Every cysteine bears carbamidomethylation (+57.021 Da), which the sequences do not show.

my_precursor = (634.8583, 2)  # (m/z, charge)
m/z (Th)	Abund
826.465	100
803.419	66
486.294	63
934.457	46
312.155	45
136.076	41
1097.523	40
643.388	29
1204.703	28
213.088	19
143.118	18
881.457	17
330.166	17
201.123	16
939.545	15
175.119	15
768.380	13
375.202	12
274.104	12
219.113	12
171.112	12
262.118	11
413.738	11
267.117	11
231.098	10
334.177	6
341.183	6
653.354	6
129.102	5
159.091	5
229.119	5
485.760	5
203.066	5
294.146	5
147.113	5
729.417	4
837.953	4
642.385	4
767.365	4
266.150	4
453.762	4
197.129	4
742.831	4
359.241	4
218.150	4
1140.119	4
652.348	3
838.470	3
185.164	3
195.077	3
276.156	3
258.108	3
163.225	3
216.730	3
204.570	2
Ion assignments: {"y1-H2O": 129.10, "y1": 147.11, "b2-H2O": 213.09, "b2": 231.10, "y2": 276.16, "b3-H2O": 312.16, "b3": 330.17, "internal-PSGV": 341.18, "y8^2": 413.74, "y4": 486.29, "y6": 642.39, "y7": 729.42, "y8": 826.47, "y9": 939.55}
Candidates: {"ETVLPSGVPIEK": 0.99}
Modifications: none | Mass error: -0.3 ppm | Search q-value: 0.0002 | Protein match: unspecific monooxygenase (LOC113492981, A0A7E5VE30) | Taxon: Trichoplusia ni | Neutral mass: 1267.702 Da

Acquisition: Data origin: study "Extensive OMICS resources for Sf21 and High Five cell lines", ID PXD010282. The study covers Spodoptera frugiperda and Trichoplusia ni. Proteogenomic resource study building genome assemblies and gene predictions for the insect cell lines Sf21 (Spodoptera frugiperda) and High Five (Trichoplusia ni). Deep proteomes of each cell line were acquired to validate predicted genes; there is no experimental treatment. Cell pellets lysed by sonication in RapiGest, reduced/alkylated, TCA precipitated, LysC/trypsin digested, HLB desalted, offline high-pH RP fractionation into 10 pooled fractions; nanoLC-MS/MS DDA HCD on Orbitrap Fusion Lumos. Protein digestion was performed with trypsin. Multiply charged fragments may be listed at their singly charged m/z, since the data were charge-deconvoluted.